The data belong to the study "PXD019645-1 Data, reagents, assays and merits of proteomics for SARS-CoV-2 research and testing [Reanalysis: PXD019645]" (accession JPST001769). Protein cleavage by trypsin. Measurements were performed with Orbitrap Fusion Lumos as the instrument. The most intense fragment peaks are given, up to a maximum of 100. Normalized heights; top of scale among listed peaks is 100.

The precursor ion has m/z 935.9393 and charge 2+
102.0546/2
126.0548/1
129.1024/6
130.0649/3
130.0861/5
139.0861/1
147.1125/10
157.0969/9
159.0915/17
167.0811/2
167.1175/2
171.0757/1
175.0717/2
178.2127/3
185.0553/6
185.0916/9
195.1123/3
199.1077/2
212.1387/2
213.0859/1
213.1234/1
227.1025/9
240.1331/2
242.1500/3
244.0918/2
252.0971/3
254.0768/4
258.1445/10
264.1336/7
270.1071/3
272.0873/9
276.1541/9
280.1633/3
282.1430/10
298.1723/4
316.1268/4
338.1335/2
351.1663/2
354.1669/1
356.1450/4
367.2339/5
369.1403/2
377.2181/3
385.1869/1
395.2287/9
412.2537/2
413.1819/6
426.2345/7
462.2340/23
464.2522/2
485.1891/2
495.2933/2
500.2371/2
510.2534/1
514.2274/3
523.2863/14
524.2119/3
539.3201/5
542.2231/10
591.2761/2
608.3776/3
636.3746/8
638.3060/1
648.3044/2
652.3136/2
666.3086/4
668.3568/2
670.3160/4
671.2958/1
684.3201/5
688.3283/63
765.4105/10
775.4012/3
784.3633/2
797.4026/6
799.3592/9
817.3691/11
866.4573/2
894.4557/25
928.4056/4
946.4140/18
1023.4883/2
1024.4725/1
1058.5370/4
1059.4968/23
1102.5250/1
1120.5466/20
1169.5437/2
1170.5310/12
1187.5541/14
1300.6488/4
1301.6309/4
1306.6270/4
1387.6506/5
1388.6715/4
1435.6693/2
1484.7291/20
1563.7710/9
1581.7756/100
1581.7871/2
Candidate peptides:
#1 DSSPPSLQIEEPEWEK (99%)
PTMs: none
Formula: C82H123N19O31
Precursor mass error: +0.4 ppm
Bonds covered: 12 of 15
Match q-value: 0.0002
Residues whose order the peaks leave open: D1-S3, P5-S6
Interpreted peaks:
1581.7756  y13
688.3283  y5
462.2340  y3
1059.4968  y8
1484.7291  y12
946.4140  y7
159.0915  W immonium
523.2863  internal PPSLQ
1187.5541  y9
1170.5310  y9-NH3
817.3691  y6
258.1445  y2-H2O
282.1430  internal SPP
542.2231  internal EPEW
147.1125  y1
185.0916  internal SP
276.1541  y2
395.2287  internal PPSL
799.3592  y6-H2O
157.0969  internal SP-CO
1563.7710  y13-H2O
272.0873  b3-H2O
227.1025  internal EP
636.3746  internal PPSLQI
426.2345  internal PSLQ
264.1336  internal SPP-H2O
413.1819  internal PEW
129.1024  y1-H2O
185.0553  b2-H2O
539.3201  internal PSLQI
130.0861  y1-NH3
684.3201  b7
666.3086  b7-H2O
1300.6488  y10
316.1268  internal EW
670.3160  y5-H2O
928.4056  y7-H2O
356.1450  internal EEP
195.1123  internal PP
242.1500  internal LQ
369.1403  b4-H2O
591.2761  y4
167.0811  internal SP-H2O
668.3568  internal PSLQIE
199.1077  internal EP-CO
102.0546  E immonium
175.0717  a2
167.1175  internal PP-CO
338.1335  internal EEP-H2O
500.2371  internal QIEE
1169.5437  y9-H2O
485.1891  internal EEPE
671.2958  y5-NH3